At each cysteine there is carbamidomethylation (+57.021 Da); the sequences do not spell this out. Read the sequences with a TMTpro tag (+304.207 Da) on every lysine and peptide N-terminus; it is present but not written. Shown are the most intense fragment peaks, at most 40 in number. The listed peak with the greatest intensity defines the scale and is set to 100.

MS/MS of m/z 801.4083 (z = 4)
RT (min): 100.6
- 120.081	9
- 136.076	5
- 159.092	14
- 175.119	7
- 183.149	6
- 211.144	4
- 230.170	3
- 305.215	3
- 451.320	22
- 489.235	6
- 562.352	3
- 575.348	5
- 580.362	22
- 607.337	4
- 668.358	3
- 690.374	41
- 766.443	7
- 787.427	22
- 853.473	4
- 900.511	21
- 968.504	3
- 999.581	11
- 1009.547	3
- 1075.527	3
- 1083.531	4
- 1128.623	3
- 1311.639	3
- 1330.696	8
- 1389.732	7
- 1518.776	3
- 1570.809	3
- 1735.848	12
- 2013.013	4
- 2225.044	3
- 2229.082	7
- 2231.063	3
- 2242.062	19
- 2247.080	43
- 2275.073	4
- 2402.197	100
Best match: AAGADPLVENFEPLYDLDDSWEK
Conf.: almost certain, 99%
Runners-up: -
Molecular formula: C133[13C]14H218N28[15N]4O47; Theoretical neutral mass: 3201.6003 Da; Error: +1.2 ppm; Bonds covered: 15 of 22; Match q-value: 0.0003; Protein's organism: Rattus norvegicus; Neutral mass: 3201.604 Da; Residues whose order the peaks leave open: A1-A4, N10-F11, P13-Y15, D16-L17
Annotated peaks:
- b5, 690.374
- y1, 451.320
- b6, 787.427
- y2, 580.362
- b7, 900.511
- immonium W, 159.092
- b8, 999.581
- immonium F, 120.081
- y3, 766.443
- b11, 1389.732
- int PLYD, 489.235
- int PL-28, 183.149
- b4, 575.348
- immonium Y, 136.076
- int PL, 211.144
- y4, 853.473
- y6, 1083.531
- b9, 1128.623
- y2-18, 562.352
- y5, 968.504
- b12, 1518.776
- y8, 1311.639
- cleaved tag, 305.215

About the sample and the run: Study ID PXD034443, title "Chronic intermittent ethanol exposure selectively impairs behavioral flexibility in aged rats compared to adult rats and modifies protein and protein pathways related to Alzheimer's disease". organism=Rattus norvegicus. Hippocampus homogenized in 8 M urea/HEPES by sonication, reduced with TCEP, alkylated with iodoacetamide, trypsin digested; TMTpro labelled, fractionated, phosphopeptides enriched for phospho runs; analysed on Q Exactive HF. Sample details: material: hippocampus; time: young adult (8 weeks old at start); tmt mix: ethanol gavage and water gavage rats; fraction: 15. Digestion protease: trypsin. Spectra were acquired on Q Exactive HF.